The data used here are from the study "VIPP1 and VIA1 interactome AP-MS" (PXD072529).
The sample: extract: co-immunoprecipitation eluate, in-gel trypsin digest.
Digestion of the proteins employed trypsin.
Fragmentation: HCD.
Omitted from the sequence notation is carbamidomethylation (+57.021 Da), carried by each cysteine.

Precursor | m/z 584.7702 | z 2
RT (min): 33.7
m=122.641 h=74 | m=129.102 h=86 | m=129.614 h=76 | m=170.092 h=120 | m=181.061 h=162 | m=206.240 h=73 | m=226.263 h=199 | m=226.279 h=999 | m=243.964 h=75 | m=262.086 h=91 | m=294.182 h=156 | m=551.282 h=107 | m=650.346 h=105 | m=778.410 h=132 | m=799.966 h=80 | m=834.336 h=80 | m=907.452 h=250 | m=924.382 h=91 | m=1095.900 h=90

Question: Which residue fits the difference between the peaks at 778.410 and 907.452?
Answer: The interval measures 129.042 and matches glutamate (E), residue mass 129.043.

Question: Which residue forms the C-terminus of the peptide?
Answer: Lysine, symbol K.

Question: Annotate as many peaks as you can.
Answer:
907.452 → y(7)
294.182 → y(2)
778.410 → y(6)
551.282 → y(4)
650.346 → y(5)
262.086 → b(2)
129.102 → y(1)-H2O

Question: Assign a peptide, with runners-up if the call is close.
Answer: NM(ox)EQVQEFK
ID confidence: secure, 99%

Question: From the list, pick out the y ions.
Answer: y2, y4, y5, y6 and y7.

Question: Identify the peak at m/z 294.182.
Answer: m/z 294.182 is identified as y(2), representing the last 2 residues (FK), charge 1+.

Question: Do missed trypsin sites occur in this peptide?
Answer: No.

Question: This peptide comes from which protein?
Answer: ATP-dependent Clp protease proteolytic subunit (CHLRE_07g331500v5, A8IH07, Chlamydomonas reinhardtii), residues 304 to 312.